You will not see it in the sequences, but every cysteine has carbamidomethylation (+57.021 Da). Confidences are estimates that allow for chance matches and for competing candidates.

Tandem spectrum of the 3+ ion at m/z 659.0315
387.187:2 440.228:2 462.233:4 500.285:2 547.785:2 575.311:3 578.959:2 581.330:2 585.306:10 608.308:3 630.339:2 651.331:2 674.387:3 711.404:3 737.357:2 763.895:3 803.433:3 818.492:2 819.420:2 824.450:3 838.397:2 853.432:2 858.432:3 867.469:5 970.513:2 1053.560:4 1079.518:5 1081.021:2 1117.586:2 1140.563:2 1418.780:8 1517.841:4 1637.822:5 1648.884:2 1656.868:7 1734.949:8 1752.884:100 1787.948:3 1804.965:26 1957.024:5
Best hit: GIASEVVLLDIKEGFAEGK
P(correct): 0.90
Elemental formula: C89H147N21O29; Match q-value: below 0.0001; Source protein: Malate dehydrogenase (mdh, A5FHP3); Residues: 23-41; Protein's organism: Flavobacterium johnsoniae; Observed mass: 1974.073 Da; Order not fixed by the main ion series: G1-I2, S4-E5, V7-K12, G14-K19
Explained peaks:
608.308	y(6)
737.357	y(7) +E
1418.780	y(13)
1517.841	y(14) +V
867.469	y(16)++ +SE
1804.965	y(17) +A
387.187	y(4)-NH3
1787.948	y(17)-NH3
462.233	KEGF internal

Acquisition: Species of origin: Flavobacterium johnsoniae. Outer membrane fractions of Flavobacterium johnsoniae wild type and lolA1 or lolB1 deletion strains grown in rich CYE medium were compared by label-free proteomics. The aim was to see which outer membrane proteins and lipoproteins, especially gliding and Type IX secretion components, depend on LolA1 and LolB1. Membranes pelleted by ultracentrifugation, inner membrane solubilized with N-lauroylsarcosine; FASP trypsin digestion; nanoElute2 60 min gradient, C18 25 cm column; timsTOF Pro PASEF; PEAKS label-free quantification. Protease: trypsin. The measurements were made on timsTOF Pro.